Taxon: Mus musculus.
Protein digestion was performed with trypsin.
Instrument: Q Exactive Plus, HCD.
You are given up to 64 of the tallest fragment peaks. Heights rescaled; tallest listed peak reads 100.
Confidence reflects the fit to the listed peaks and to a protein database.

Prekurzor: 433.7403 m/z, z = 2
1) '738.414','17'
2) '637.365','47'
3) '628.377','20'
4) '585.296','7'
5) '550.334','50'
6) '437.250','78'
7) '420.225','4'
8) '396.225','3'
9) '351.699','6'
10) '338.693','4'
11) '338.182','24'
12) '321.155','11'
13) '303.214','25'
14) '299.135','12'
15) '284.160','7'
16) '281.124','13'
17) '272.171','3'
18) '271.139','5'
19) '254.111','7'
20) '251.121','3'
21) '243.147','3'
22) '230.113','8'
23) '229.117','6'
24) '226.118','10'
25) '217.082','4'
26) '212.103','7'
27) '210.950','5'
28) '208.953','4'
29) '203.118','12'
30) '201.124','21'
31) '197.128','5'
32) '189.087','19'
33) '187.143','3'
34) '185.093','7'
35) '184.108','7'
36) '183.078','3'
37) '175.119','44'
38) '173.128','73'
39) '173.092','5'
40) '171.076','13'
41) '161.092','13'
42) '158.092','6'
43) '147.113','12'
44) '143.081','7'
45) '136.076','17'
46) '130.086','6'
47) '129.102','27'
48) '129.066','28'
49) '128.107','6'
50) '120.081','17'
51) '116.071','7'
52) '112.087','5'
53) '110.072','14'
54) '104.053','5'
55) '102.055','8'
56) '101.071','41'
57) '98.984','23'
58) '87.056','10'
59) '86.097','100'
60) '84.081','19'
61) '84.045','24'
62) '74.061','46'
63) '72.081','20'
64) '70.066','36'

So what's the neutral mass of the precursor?
In daltons, 865.466, from (m/z − 1.00728) × 2.

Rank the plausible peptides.
GATSIVYR
Posterior probability: 99%
Close rivals: none close

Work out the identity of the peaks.
72.081: imm(V)
74.061: imm(T)
86.097: imm(L/I)
101.071: a(2)
112.087: imm(R-NH3)
129.066: b(2)
136.076: imm(Y)
158.092: y(1)-NH3
161.092: internal TS-CO
171.076: internal TS-H2O
173.092: internal AT
173.128: internal SI-CO
175.119: y(1)
189.087: internal TS
201.124: internal SI
212.103: b(3)-H2O
230.113: b(3)
299.135: b(4)-H2O
321.155: y(2)-NH3
338.182: y(2)
396.225: y(7)-H2O++
420.225: y(3)-NH3
437.250: y(3)
550.334: y(4)
637.365: y(5)
738.414: y(6)

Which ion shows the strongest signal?
The ion imm(L/I) gives the peak at m/z 86.097; it corresponds to the immonium ion of leucine or isoleucine.

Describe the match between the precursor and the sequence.
The theoretical m/z is 433.7402, which gives an error of +0.3 ppm.

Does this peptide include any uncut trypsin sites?
Missed sites: 0.